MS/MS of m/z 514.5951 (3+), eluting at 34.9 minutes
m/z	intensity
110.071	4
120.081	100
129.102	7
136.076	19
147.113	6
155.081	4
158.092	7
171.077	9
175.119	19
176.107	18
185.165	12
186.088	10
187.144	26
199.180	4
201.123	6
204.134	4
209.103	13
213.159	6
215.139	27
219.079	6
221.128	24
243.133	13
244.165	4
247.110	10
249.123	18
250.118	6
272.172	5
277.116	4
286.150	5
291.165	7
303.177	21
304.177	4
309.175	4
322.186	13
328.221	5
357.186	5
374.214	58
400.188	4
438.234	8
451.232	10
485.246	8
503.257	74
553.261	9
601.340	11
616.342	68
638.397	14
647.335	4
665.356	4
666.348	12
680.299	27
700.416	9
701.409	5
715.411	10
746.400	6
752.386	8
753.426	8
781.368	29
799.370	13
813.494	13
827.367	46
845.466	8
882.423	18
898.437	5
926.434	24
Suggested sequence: AHLEN[+0.9840]GGFVLEAGAR
Certainty: highly likely
Calculated mass: 1540.7634 Da; Intensity explained: 61%; Backbone bonds with an ion: 10 of 14; Taxon: Psylliodes chrysocephalus; Neutral mass: 1540.763 Da; Order taken from the database: A1-H2, N5-G7, G13-A14
Labelled peaks: {"imm. H": 110.071, "imm. F": 120.081, "y1-NH3": 158.092, "y1": 175.119, "internal VL-CO": 185.165, "b2": 209.103, "internal VL": 213.159, "internal LE-CO": 215.139, "internal LE": 243.133, "y3-NH3": 286.150, "y3": 303.177, "b3-H2O": 304.177, "b3": 322.186, "y4-NH3": 357.186, "y4": 374.214, "b4": 451.232, "y5-H2O": 485.246, "y5": 503.257, "y6": 616.342, "b7": 680.299, "y7": 715.411, "a8": 799.370, "b8": 827.367, "a9": 898.437, "b9": 926.434}

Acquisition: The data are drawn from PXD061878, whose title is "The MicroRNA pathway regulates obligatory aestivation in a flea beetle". The sample analysed here came from Psylliodes chrysocephalus. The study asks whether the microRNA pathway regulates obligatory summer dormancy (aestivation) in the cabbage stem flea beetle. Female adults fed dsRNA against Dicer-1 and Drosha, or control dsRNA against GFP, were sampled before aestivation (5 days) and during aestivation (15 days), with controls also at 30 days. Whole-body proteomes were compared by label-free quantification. Digest: trypsin. Fragment spectra were generated by HCD and measured on Q Exactive.